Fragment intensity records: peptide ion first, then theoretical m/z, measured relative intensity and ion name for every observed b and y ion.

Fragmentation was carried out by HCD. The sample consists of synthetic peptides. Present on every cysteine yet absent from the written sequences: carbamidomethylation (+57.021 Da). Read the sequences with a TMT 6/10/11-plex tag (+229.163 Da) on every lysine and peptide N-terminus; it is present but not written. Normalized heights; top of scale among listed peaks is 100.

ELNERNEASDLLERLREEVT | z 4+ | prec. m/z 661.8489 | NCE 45
{694.336, 100} b10++
{359.213, 36} b1
{472.297, 23} b2
{586.340, 23} b3
{557.788, 19} b7++
{715.382, 18} b4
{629.362, 17} y10++
{120.066, 16} y1
{750.878, 13} b11++
{636.823, 11} b9++
{436.245, 10} b5++
{593.307, 9} b8++
{493.267, 8} b6++
{451.756, 7} y7++
{746.404, 7} y6
{382.216, 6} y9+++
{730.391, 4} y12++
{765.910, 4} y13++
{766.406, 4} b17+++
{219.134, 3} y2
{633.320, 3} y5
{807.420, 3} b12++
{830.431, 3} y14++
{871.942, 3} b13++
{887.453, 3} y15++
{572.820, 2} y9++
{633.664, 2} b14+++
{671.359, 2} b15+++
{644.004, 1} y16+++
{686.875, 1} y11++
{809.421, 1} b18+++
{1387.665, 1} b10

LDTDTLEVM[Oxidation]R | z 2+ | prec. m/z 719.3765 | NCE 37
{674.356, 100} b4
{1017.530, 100} b7
{458.281, 75} b2
{775.404, 69} b5
{175.119, 62} y1
{888.488, 50} b6
{343.254, 31} b1
{1116.599, 25} b8
{559.329, 12} b3
{421.223, 6} y3
{764.397, 6} y6

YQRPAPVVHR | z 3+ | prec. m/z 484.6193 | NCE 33
{175.119, 100} y1
{339.200, 78} b3++
{639.369, 71} b9++
{607.367, 65} y5
{775.457, 61} y7
{570.840, 57} b8++
{521.306, 37} b7++
{393.234, 24} b1
{304.187, 22} y5++
{339.706, 21} y6++
{1140.673, 16} b8
{411.246, 12} y3
{423.245, 10} b5++
{678.405, 9} y6
{510.315, 8} y4
{530.312, 6} y9++
{471.772, 5} b6++
{388.232, 4} y7++
{312.178, 3} y2
{466.283, 3} y8++

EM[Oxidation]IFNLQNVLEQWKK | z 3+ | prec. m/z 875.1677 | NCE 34
{376.276, 100} y1
{880.444, 36} b5
{1176.714, 36} y5
{1289.798, 36} y6
{359.213, 35} b1
{929.551, 32} y11++
{919.613, 31} y3
{733.534, 29} y2
{993.528, 27} b6
{619.332, 26} b3
{524.339, 25} y4++
{1047.672, 25} y4
{645.403, 21} y6++
{766.401, 13} b4
{506.248, 12} b2
{588.861, 12} y5++
{815.988, 12} y9++
{751.958, 11} y8++
{872.530, 11} y10++
{1502.910, 11} y8
{1003.085, 10} y12++
{460.310, 9} y3++
{694.937, 9} y7++
{1121.586, 8} b7
{1388.867, 8} y7
{1059.627, 7} y13++
{1334.698, 7} b9
{367.270, 5} y2++
{1630.968, 5} y9